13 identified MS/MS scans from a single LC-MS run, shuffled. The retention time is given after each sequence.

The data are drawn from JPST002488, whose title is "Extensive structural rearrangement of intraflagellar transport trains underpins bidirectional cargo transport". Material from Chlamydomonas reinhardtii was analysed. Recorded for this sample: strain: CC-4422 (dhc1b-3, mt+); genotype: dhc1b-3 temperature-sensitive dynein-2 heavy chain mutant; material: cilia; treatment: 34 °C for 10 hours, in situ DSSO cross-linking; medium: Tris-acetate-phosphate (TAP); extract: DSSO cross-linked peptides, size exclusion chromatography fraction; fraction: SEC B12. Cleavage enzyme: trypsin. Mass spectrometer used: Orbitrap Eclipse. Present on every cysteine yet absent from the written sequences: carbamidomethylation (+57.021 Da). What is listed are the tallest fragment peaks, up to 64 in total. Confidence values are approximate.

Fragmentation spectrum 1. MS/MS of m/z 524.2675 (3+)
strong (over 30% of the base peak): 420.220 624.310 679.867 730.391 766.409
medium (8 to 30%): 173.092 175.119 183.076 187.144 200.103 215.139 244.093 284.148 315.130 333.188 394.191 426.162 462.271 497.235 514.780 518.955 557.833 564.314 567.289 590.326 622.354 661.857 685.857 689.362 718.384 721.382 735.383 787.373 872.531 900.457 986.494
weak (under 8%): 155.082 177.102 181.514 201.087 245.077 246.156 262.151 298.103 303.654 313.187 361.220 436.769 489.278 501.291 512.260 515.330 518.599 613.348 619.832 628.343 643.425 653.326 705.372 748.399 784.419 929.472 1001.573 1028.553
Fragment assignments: 173.092 -> a2 | 175.119 -> y1 | 183.076 -> b2-H2O | 201.087 -> b2 | 244.093 -> internal-DQ | 246.156 -> y2 | 284.148 -> y5^2 | 298.103 -> b3-H2O | 303.654 -> y6-H2O^2 | 315.130 -> internal-ADQ | 333.188 -> y3 | 394.191 -> y7^2 | 420.220 -> y4 | 426.162 -> b4-H2O | 462.271 -> internal-KLYG | 514.780 -> y9^2 | 564.314 -> y10^2 | 567.289 -> y5 | 619.832 -> y11-NH3^2 | 624.310 -> y6 | 628.343 -> y11^2 | 653.326 -> b6-H2O | 685.857 -> y12^2 | 721.382 -> y13^2 | 766.409 -> b7-H2O | 784.419 -> b7 | 787.373 -> y7 | 900.457 -> y8 | 929.472 -> b8-H2O | 986.494 -> b9-H2O | 1028.553 -> y9
Putative IDs: {"EADQVKLYGFSSAR": 0.99}
Elution time: 42.9 minutes

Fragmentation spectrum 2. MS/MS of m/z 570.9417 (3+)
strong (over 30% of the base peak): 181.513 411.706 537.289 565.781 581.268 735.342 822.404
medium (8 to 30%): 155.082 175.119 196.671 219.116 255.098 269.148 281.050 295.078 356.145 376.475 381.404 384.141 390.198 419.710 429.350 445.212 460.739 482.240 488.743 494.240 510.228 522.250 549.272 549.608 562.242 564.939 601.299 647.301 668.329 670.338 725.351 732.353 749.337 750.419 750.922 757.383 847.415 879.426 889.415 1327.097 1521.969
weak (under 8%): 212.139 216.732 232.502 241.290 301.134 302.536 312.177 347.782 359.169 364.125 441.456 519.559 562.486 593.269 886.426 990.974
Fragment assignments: 155.082 -> internal-PG | 175.119 -> y1 | 269.148 -> y4^2 | 312.177 -> y2 | 359.169 -> b8-H2O^2 | 411.706 -> y7^2 | 445.212 -> b10^2 | 482.240 -> a5 | 488.743 -> y9^2 | 510.228 -> b5 | 522.250 -> b12^2 | 537.289 -> y4 | 564.939 -> prec-H2O^3 | 565.781 -> y11^2 | 581.268 -> b6 | 601.299 -> y12^2 | 668.329 -> y5 | 725.351 -> y6 | 735.342 -> b8 | 822.404 -> y7 | 879.426 -> y8 | 889.415 -> b10
Putative IDs: {"TDHGVAPGPGPGMPQHR": 0.99}
Elution time: 22.9 minutes

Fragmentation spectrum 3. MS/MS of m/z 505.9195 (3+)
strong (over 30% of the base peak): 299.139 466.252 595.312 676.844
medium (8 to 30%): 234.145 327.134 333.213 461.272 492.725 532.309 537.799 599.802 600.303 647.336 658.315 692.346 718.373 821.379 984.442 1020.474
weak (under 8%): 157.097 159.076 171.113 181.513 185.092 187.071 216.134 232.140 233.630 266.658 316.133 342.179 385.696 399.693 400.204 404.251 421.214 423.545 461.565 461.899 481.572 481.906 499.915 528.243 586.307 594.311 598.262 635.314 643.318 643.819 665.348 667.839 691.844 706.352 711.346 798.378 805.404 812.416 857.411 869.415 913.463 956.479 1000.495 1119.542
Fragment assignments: 159.076 -> internal-SA | 171.113 -> internal-AV | 187.071 -> internal-AD | 216.134 -> y2-H2O | 234.145 -> y2 | 266.658 -> y6^2 | 299.139 -> a2 | 327.134 -> b2 | 333.213 -> y3 | 399.693 -> b6^2 | 404.251 -> y4 | 461.272 -> y5 | 492.725 -> b8^2 | 499.915 -> prec-H2O^3 | 528.243 -> b9^2 | 532.309 -> y6 | 537.799 -> y11^2 | 586.307 -> y12-H2O^2 | 595.312 -> y12^2 | 598.262 -> b4 | 647.336 -> y7 | 667.839 -> y13-H2O^2 | 676.844 -> y13^2 | 711.346 -> b5 | 718.373 -> y8 | 798.378 -> b6 | 805.404 -> y9 | 869.415 -> b7 | 984.442 -> b8
Putative IDs: {"YYDRLSADAGAVSK": 0.99}
Elution time: 33.1 minutes

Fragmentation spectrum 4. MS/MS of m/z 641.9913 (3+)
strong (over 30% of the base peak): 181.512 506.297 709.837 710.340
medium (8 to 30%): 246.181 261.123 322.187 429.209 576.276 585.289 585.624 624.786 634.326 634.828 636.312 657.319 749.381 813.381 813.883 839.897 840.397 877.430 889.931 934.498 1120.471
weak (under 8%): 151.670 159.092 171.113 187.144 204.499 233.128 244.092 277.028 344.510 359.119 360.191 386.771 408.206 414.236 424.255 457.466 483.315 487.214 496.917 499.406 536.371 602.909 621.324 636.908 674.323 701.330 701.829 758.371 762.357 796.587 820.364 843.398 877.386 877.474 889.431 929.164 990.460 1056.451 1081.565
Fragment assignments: 159.092 -> imm. W | 171.113 -> b2 | 233.128 -> internal-PY-CO | 244.092 -> internal-DQ | 246.181 -> y2 | 261.123 -> internal-PY | 359.119 -> internal-DQD | 360.191 -> internal-PYV | 414.236 -> b4 | 429.209 -> internal-GKQD | 487.214 -> internal-KDQD | 506.297 -> y4 | 585.289 -> y14^3 | 585.624 -> y14^3 iso1 | 621.324 -> y5 | 634.326 -> y10^2 | 634.828 -> y10^2 iso1 | 636.312 -> prec-NH3^3 | 657.319 -> b6 | 701.330 -> b12-NH3^2 | 701.829 -> b12-NH3^2 iso1 | 709.837 -> b12^2 | 710.340 -> b12^2 iso1 | 749.381 -> y6 | 758.371 -> b13^2 | 813.381 -> y13^2 | 813.883 -> y13^2 iso1 | 839.897 -> b14^2 | 840.397 -> b14^2 iso1 | 843.398 -> b7 | 877.430 -> y14^2 | 877.474 -> y7 | 889.431 -> b15^2 | 934.498 -> y8 | 990.460 -> b8 | 1081.565 -> y9
Putative IDs: {"GLKDQDWFGKQDPYVK": 0.99}
Elution time: 44.3 minutes

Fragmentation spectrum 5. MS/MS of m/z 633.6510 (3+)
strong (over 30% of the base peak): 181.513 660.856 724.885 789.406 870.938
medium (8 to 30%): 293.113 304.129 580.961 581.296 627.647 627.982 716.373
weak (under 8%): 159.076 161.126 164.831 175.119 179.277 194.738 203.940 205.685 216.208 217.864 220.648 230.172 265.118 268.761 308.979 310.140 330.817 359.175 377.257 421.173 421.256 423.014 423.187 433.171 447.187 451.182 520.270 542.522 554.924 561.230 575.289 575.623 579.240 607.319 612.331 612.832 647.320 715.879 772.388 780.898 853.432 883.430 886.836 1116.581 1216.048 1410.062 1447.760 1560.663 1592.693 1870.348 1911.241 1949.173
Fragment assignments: 159.076 -> b2 | 175.119 -> y1 | 265.118 -> internal-TY | 293.113 -> internal-YE | 304.129 -> b3-H2O | 421.173 -> internal-YEQ | 421.256 -> y3 | 423.187 -> a4 | 433.171 -> b4-H2O | 451.182 -> b4 | 520.270 -> y8^2 | 561.230 -> b5-H2O | 579.240 -> b5 | 580.961 -> y14^3 | 581.296 -> y14^3 iso1 | 607.319 -> y5 | 612.331 -> y10^2 | 627.647 -> prec-H2O^3 | 627.982 -> prec-NH3^3 | 660.856 -> y11^2 | 715.879 -> y12-H2O^2 | 716.373 -> y12-NH3^2 | 724.885 -> y12^2 | 780.898 -> y13-NH3^2 | 789.406 -> y13^2 | 870.938 -> y14^2 | 883.430 -> y7
Putative IDs: {"GTYEQPALRFEGEFVR": 0.99}
Elution time: 54.2 minutes

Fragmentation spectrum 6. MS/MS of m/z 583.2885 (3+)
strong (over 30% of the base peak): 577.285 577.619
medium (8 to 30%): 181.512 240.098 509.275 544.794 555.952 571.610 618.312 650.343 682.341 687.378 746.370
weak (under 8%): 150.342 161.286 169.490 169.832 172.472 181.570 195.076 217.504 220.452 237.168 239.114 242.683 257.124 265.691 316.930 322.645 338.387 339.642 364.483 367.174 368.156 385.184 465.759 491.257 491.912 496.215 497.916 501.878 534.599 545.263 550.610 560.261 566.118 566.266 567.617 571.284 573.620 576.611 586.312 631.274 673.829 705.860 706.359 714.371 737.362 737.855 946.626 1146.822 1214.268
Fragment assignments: 239.114 -> b2-H2O | 240.098 -> b2-NH3 | 257.124 -> b2 | 367.174 -> b3-H2O | 368.156 -> b3-NH3 | 385.184 -> b3 | 465.759 -> y9^2 | 491.257 -> y5 | 496.215 -> b4-NH3 | 497.916 -> y14^3 | 509.275 -> y10^2 | 544.794 -> y11^2 | 577.285 -> prec-H2O^3 | 577.619 -> prec-NH3^3 | 586.312 -> y12-CH4SO^2 | 618.312 -> y12^2 | 650.343 -> y13-CH4SO^2 | 673.829 -> y13-NH3^2 | 682.341 -> y13^2 | 687.378 -> y7 | 714.371 -> y14-CH4SO^2 | 737.362 -> y14-H2O^2 | 737.855 -> y14-NH3^2 | 746.370 -> y14^2
Putative IDs: {"QQQQM[Oxidation]ASSRPVTSGAR": 0.99}
Elution time: 17.1 minutes

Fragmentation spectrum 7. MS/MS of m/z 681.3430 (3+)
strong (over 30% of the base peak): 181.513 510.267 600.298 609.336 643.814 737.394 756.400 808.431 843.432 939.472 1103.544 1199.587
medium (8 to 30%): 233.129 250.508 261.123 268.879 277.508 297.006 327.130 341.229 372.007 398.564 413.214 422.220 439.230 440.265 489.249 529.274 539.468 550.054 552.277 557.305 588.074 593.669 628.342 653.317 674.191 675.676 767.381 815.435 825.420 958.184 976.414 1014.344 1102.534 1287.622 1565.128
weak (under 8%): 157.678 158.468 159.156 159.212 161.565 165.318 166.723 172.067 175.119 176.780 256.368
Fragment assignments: 175.119 -> y1 | 233.129 -> internal-PY-CO | 261.123 -> internal-PY | 413.214 -> b8-H2O^2 | 422.220 -> b8^2 | 439.230 -> y3 | 510.267 -> y4 | 552.277 -> b10^2 | 557.305 -> b5 | 600.298 -> y10^2 | 609.336 -> y5 | 628.342 -> b6 | 643.814 -> y11^2 | 653.317 -> b12^2 | 737.394 -> y6 | 756.400 -> b7 | 808.431 -> y7 | 815.435 -> a8 | 825.420 -> b8-H2O | 843.432 -> b8 | 939.472 -> y8 | 1102.534 -> y9 | 1103.544 -> b10 | 1199.587 -> y10 | 1287.622 -> b12-H2O
Putative IDs: {"ERSLAAQSPYMAQVATYR": 0.99}
Elution time: 46.0 minutes

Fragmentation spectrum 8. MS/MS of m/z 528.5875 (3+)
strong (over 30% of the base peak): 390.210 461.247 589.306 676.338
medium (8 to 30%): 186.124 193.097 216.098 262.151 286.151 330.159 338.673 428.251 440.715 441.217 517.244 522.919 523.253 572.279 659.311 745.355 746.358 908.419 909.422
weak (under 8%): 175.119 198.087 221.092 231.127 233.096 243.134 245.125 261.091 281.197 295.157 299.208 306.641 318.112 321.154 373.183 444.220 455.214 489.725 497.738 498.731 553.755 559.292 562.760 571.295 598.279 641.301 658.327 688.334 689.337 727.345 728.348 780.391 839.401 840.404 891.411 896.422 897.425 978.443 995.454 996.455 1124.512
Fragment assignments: 175.119 -> y1 | 186.124 -> b2 | 193.097 -> internal-GY-CO | 198.087 -> internal-SQ-H2O | 216.098 -> internal-SQ | 221.092 -> internal-GY | 231.127 -> y4^2 | 233.096 -> internal-EM-CO | 243.134 -> internal-LE | 245.125 -> y2-NH3 | 261.091 -> internal-EM | 262.151 -> y2 | 281.197 -> b3-H2O | 286.151 -> y5-H2O^2 | 295.157 -> y5^2 | 299.208 -> b3 | 318.112 -> internal-MEG | 330.159 -> y6-NH3^2 | 338.673 -> y6^2 | 373.183 -> b7^2 | 390.210 -> y3 | 428.251 -> b4 | 444.220 -> y4-NH3 | 461.247 -> y4 | 559.292 -> b5 | 571.295 -> y5-H2O | 572.279 -> y5-NH3 | 589.306 -> y5 | 658.327 -> y6-H2O | 659.311 -> y6-NH3 | 676.338 -> y6 | 688.334 -> b6 | 727.345 -> b7-H2O | 745.355 -> b7 | 839.401 -> y7 | 896.422 -> y8 | 908.419 -> b8 | 995.454 -> b9
Putative IDs: {"GKLEMEGYSQAQSR": 0.99}
Elution time: 27.6 minutes

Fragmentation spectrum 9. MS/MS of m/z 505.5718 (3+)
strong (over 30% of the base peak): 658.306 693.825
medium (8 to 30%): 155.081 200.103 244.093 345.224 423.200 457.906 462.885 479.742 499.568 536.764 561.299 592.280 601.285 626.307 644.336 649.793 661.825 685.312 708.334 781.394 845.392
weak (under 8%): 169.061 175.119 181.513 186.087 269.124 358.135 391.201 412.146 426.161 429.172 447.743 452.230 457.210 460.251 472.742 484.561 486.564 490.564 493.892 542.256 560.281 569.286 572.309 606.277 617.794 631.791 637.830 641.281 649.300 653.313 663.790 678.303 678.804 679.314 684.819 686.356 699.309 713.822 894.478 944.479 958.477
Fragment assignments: 175.119 -> y1 | 186.087 -> internal-AN | 200.103 -> b3 | 244.093 -> internal-NE | 345.224 -> y3 | 358.135 -> internal-NEN | 391.201 -> y7-CH4SO^2 | 423.200 -> y7^2 | 426.161 -> b5-NH3 | 429.172 -> internal-ANEN | 447.743 -> y8-CH4SO^2 | 460.251 -> y4 | 462.885 -> y12^3 | 479.742 -> y8^2 | 486.564 -> y13^3 | 499.568 -> prec-H2O^3 | 536.764 -> y9^2 | 561.299 -> y5 | 569.286 -> y10-CH4SO^2 | 592.280 -> y10-H2O^2 | 601.285 -> y10^2 | 626.307 -> y11-CH4SO^2 | 644.336 -> y6-CH4SO | 649.300 -> y11-H2O^2 | 649.793 -> y11-NH3^2 | 658.306 -> y11^2 | 661.825 -> y12-CH4SO^2 | 684.819 -> y12-H2O^2 | 685.312 -> y12-NH3^2 | 693.825 -> y12^2 | 708.334 -> y6 | 781.394 -> y7-CH4SO | 845.392 -> y7 | 894.478 -> y8-CH4SO | 958.477 -> y8
Putative IDs: {"GAANENIHM[Oxidation]TDGIR": 0.99}
Elution time: 21.5 minutes

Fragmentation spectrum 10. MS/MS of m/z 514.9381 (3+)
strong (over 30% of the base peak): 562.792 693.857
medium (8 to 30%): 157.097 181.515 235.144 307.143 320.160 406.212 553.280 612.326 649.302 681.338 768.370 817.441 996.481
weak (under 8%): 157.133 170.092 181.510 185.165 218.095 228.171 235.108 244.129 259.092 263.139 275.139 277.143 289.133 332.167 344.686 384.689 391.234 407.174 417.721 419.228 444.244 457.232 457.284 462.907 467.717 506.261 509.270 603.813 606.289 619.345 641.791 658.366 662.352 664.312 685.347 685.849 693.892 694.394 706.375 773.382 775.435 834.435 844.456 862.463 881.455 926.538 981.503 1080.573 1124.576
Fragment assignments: 157.097 -> b2 | 228.171 -> internal-VK | 235.144 -> internal-VY-CO | 244.129 -> internal-KD | 263.139 -> internal-VY | 277.143 -> y4^2 | 289.133 -> y2-H2O | 307.143 -> y2 | 320.160 -> b3 | 384.689 -> y6^2 | 391.234 -> a4 | 406.212 -> y3 | 407.174 -> internal-FVC | 419.228 -> b4 | 444.244 -> internal-KDLS | 462.907 -> y11^3 | 506.261 -> internal-YVKD | 553.280 -> y4 | 562.792 -> y9^2 | 603.813 -> y10-NH3^2 | 612.326 -> y10^2 | 662.352 -> b6 | 664.312 -> y5-NH3 | 681.338 -> y5 | 685.347 -> y11-NH3^2 | 685.849 -> y11-NH3^2 iso1 | 693.857 -> y11^2 | 768.370 -> y6 | 775.435 -> b7 | 844.456 -> b8-H2O | 862.463 -> b8 | 881.455 -> y7 | 996.481 -> y8 | 1124.576 -> y9
Putative IDs: {"GVYVKDLSQFVCK": 0.99}
Elution time: 51.2 minutes

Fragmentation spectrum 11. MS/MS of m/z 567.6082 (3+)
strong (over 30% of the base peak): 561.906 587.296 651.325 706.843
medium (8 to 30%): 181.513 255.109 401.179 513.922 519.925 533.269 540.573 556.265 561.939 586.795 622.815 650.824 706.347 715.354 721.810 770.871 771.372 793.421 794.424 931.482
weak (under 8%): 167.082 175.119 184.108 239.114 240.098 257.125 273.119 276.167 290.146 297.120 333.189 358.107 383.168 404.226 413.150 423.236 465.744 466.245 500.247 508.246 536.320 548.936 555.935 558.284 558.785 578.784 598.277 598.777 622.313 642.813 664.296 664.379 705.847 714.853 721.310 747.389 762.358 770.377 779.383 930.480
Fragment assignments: 175.119 -> y1 | 255.109 -> b3-H2O | 257.125 -> internal-QGA | 273.119 -> b3 | 276.167 -> y2 | 383.168 -> b4-H2O | 401.179 -> b4 | 423.236 -> y3 | 465.744 -> y7^2 | 536.320 -> y4 | 558.284 -> y9^2 | 586.795 -> y10^2 | 622.313 -> y11^2 | 650.824 -> y12^2 | 664.379 -> y5 | 705.847 -> y13-H2O^2 | 706.347 -> y13-NH3^2 | 714.853 -> y13^2 | 770.377 -> y14-NH3^2 | 793.421 -> y6 | 930.480 -> y7
Putative IDs: {"GSQQGAGGQHEQLFTR": 0.99}
Elution time: 24.9 minutes

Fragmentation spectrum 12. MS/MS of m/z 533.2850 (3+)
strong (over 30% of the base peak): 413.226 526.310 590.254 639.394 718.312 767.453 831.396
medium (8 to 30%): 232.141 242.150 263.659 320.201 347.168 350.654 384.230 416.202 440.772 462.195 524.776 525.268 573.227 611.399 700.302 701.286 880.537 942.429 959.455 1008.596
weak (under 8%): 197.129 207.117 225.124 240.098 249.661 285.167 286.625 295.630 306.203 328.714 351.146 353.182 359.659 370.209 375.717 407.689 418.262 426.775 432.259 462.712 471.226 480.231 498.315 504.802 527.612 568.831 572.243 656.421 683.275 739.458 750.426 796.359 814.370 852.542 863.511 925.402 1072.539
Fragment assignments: 207.117 -> b3^2 | 232.141 -> y2 | 242.150 -> internal-QL | 263.659 -> b4^2 | 285.167 -> b2 | 286.625 -> y5-H2O^2 | 295.630 -> y5^2 | 320.201 -> b5^2 | 347.168 -> y3 | 350.654 -> y6-H2O^2 | 351.146 -> y6-NH3^2 | 359.659 -> y6^2 | 370.209 -> internal-QQL | 375.717 -> b6-NH3^2 | 384.230 -> b6^2 | 407.689 -> y7-NH3^2 | 413.226 -> b3 | 416.202 -> y7^2 | 432.259 -> b7-NH3^2 | 440.772 -> b7^2 | 462.195 -> y4 | 471.226 -> y8-H2O^2 | 480.231 -> y8^2 | 498.315 -> a4 | 504.802 -> b8^2 | 526.310 -> b4 | 527.612 -> prec-NH3^3 | 568.831 -> b9^2 | 572.243 -> y5-H2O | 573.227 -> y5-NH3 | 590.254 -> y5 | 611.399 -> a5 | 639.394 -> b5 | 700.302 -> y6-H2O | 701.286 -> y6-NH3 | 718.312 -> y6 | 739.458 -> a6 | 750.426 -> b6-NH3 | 767.453 -> b6 | 814.370 -> y7-NH3 | 831.396 -> y7 | 852.542 -> a7 | 863.511 -> b7-NH3 | 880.537 -> b7 | 942.429 -> y8-NH3 | 959.455 -> y8 | 1008.596 -> b8 | 1072.539 -> y9
Putative IDs: {"RQQLLQLQQDDGR": 0.99}
Elution time: 33.7 minutes

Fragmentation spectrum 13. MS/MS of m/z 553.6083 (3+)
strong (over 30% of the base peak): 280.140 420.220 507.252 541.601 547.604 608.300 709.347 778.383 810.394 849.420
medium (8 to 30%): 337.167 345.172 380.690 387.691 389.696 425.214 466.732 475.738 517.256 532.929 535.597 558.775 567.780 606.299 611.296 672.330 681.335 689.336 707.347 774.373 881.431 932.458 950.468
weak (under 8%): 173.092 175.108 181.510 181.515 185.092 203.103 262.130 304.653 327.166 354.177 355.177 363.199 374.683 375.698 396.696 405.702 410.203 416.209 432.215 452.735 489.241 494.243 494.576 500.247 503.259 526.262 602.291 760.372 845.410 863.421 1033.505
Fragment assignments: 173.092 -> internal-TA | 175.108 -> internal-TT-CO | 185.092 -> internal-TT-H2O | 203.103 -> internal-TT | 262.130 -> b3-H2O | 280.140 -> b3 | 304.653 -> y6^2 | 327.166 -> internal-PGTA | 345.172 -> b8-H2O^2 | 354.177 -> b8^2 | 355.177 -> y7^2 | 363.199 -> y3 | 380.690 -> b9-H2O^2 | 389.696 -> b9^2 | 396.696 -> y8-H2O^2 | 405.702 -> y8^2 | 420.220 -> y4 | 425.214 -> b10^2 | 432.215 -> y9-H2O^2 | 466.732 -> b11-H2O^2 | 475.738 -> b11^2 | 489.241 -> y5-H2O | 507.252 -> y5 | 517.256 -> b6-H2O | 526.262 -> b12^2 | 547.604 -> prec-H2O^3 | 567.780 -> b13-H2O^2 | 606.299 -> b7 | 608.300 -> y6 | 611.296 -> b14-H2O^2 | 681.335 -> y15-H2O^2 | 689.336 -> b8-H2O | 707.347 -> b8 | 709.347 -> y7 | 760.372 -> b9-H2O | 778.383 -> b9 | 810.394 -> y8 | 849.420 -> b10 | 863.421 -> y9-H2O | 881.431 -> y9 | 932.458 -> b11-H2O | 950.468 -> b11 | 1033.505 -> b12-H2O
Putative IDs: {"AAHPGTATAATTTSGTSR": 0.99}
Elution time: 14.4 minutes